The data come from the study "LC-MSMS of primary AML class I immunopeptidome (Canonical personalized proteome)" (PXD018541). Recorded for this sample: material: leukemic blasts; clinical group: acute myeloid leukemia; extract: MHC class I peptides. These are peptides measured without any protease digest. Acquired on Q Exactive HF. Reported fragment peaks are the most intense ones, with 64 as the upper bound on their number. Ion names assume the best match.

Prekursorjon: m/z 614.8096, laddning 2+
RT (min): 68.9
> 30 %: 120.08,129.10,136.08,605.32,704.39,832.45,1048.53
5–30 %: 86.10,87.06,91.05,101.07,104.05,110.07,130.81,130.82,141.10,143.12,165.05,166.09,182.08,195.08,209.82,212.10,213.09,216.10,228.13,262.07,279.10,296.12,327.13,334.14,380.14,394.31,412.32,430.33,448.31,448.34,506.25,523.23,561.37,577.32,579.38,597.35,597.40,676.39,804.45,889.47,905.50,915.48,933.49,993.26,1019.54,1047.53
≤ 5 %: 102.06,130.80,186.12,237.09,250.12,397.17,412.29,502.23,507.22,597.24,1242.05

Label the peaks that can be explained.
y1 +Y = 182.08, y2 +N = 296.12, y3 +T = 397.17, b3 +RWY = 506.25, b4 +V = 605.32, b5 +V = 704.39, b6 +Q = 832.45, b7 +T = 933.49, b8 +N = 1047.53, y2-NH3 = 279.10, y3-NH3 = 380.14, y4-H2O = 507.22, b7-H2O = 915.48, a4 = 577.32, a5 = 676.39, a6 = 804.45, a7 = 905.50, a8 = 1019.54, int(TN) = 216.10, int(VQ) = 228.13, imm. N = 87.06, imm. Q = 101.07, imm. Y = 136.08

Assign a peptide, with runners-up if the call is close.
RWYVVQTNY
Confidence in the match: very high

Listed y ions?
y1, y2 and y3.